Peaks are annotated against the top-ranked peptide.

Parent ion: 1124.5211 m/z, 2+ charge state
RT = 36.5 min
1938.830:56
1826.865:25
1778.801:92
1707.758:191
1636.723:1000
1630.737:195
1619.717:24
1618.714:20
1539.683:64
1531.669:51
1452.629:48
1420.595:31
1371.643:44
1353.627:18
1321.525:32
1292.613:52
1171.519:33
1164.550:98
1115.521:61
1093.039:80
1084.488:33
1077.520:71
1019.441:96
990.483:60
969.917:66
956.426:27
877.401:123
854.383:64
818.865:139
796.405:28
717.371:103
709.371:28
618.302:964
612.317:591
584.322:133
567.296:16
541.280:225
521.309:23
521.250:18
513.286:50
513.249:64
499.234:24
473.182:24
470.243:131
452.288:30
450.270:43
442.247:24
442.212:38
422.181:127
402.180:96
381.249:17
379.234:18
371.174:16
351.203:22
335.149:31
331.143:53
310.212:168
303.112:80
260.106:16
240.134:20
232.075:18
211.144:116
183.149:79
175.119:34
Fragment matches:
175.119 y1
335.149 y2
422.181 y3
521.250 y4
618.302 y5
717.371 y6
877.401 y7
990.483 y8
1077.520 y9
1164.550 y10
1292.613 y11
1452.629 y12
1539.683 y13
1636.723 y14
818.865 y14++
1707.758 y15
854.383 y15++
1778.801 y16
1938.830 y17
969.917 y17++
211.144 b2
310.212 b3
470.243 b4
541.280 b5
612.317 b6
709.371 b7
796.405 b8
956.426 b9
1084.488 b10
1171.519 b11
1371.643 b13
1531.669 b14
1630.737 b15
1826.865 b17
1618.714 y14-H2O
1353.627 b13-H2O
183.149 a2
442.247 a4
513.286 a5
584.322 a6
1115.521 p-H2O++
232.075 C[Carbamidomethyl]A internal
240.134 AAP internal
260.106 VC[Carbamidomethyl] internal
303.112 C[Carbamidomethyl]AA internal
331.143 VC[Carbamidomethyl]A internal
402.180 VC[Carbamidomethyl]AA internal
473.182 PSC[Carbamidomethyl]Q internal
1619.717 y14-H2O 13C
Proposed peptide: PIVC[Carbamidomethyl]AAPSC[Carbamidomethyl]QSSLC[Carbamidomethyl]VPVSC[Carbamidomethyl]R (high)
PTMs: carbamidomethylation on C4, carbamidomethylation on C9, carbamidomethylation on C14 and carbamidomethylation on C19
Precursor error: +0.4 ppm
Intensity explained: 91%
Cleavages seen: 18 of 19
Neutral mass: 2247.028 Da
Residues whose order the peaks leave open: P1-I2

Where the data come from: Conditions of this sample: run type: standard. The technique used to fragment the peptides was HCD. Sample: chemically synthesised peptides.